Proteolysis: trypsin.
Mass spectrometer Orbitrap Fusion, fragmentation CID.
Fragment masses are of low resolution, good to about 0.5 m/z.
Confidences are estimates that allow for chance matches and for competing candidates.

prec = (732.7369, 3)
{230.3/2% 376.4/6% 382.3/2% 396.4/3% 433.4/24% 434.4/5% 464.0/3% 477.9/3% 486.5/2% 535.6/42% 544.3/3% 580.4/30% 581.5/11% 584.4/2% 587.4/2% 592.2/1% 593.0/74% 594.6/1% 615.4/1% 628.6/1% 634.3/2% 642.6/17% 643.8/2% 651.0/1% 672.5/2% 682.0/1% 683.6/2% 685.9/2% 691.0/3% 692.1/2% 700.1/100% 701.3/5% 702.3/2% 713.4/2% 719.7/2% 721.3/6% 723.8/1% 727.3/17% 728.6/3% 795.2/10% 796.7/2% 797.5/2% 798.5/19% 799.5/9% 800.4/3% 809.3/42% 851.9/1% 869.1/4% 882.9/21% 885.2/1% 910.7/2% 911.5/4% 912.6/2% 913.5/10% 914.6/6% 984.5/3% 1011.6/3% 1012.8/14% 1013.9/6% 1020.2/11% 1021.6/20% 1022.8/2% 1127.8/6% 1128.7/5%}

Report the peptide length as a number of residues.
Residue count: 13.

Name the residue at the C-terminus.
Lysine, K.

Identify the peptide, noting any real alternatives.
[TMT6plex]-K[TMT6plex]GFYDDVDAFFGK[TMT6plex]
Confidence: confident, 99%
Not ruled out: none found

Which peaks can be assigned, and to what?
376.4 is y1, 433.4 is y2, 580.4 is y3, 798.5 is y5, 913.5 is y6, 1012.8 is y7, 1127.8 is y8, 587.4 is b1, 396.4 is b3 2+, 477.9 is b4 2+, 535.6 is b5 2+, 593.0 is b6 2+, 642.6 is b7 2+, 700.1 is b8 2+, 809.3 is b10 2+, 882.9 is b11 2+, 691.0 is b8-H2O 2+, 434.4 is y2 isotope, 581.5 is y3 isotope, 799.5 is y5 isotope, 914.6 is y6 isotope, 1013.9 is y7 isotope, 1128.7 is y8 isotope

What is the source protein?
AP-3 complex subunit beta (PAPYR_3863, A0ABQ8URH9), residues 267 to 279.

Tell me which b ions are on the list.
b1, b3, b4, b5, b6, b7, b8, b10 and b11.